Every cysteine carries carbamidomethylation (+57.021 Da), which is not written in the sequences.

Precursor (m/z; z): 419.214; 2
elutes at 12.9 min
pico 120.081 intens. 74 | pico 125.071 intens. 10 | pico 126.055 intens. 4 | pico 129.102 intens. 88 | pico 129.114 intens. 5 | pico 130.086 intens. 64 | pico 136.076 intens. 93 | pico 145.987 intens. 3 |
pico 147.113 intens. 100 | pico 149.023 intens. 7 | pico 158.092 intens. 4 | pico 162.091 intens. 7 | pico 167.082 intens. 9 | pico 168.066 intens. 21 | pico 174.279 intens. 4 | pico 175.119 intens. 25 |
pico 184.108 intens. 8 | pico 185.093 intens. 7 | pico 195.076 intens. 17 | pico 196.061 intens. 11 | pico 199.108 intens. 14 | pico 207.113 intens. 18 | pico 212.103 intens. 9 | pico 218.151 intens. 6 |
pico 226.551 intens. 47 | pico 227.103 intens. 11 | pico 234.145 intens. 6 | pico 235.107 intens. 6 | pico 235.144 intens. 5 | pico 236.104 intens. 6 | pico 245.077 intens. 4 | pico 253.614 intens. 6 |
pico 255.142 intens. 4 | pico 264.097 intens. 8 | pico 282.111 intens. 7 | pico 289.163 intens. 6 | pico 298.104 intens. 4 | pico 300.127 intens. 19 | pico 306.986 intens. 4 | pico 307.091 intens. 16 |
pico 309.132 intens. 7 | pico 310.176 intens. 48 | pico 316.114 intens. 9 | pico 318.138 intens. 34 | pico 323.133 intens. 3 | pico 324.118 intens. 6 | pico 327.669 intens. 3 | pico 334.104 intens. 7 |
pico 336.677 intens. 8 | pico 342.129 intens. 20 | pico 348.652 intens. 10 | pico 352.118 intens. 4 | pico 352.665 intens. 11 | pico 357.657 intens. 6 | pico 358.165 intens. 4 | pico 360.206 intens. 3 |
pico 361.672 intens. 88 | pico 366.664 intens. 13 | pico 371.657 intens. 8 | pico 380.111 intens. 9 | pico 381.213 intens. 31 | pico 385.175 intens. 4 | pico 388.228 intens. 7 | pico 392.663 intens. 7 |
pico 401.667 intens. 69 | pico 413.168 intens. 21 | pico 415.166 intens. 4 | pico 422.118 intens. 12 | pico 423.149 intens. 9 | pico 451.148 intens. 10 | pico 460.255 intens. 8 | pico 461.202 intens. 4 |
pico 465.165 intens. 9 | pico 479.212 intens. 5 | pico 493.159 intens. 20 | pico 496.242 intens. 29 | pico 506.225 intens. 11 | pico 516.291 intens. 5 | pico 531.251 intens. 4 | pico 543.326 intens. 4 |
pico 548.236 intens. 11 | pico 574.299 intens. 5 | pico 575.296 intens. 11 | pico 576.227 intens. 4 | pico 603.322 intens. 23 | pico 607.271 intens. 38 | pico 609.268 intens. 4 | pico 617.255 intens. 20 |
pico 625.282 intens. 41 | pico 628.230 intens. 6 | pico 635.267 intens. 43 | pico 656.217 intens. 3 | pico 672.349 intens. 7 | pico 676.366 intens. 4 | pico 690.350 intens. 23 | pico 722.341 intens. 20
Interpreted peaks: 175.119 (y_1+); 289.163 (y_2+); 388.228 (y_3+); 516.291 (y_4+); 603.322 (y_5+); 690.350 (y_6+); 235.107 (b_2+); 158.092 (y_1-NH3+); 672.349 (y_6-H2O+); 336.677 (y_6-H2O++); 531.251 (b_5-H2O+); 207.113 (a_2+); 120.081 (F immonium); 129.114 (R immonium)
Leading candidate: FSSQVNR
Confidence in the match: 0.90
Modifications: none
Chemical formula: C35H56N12O12
Monoisotopic mass: 836.4141 Da
Bond coverage: 6 of 6
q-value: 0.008
Neutral mass: 836.413 Da
Order not fixed by the main ion series: none

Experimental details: The biological material was derived from Fomitopsis pinicola. Proteins were proteolysed with trypsin. The instrument in this experiment was Orbitrap Exploris 480.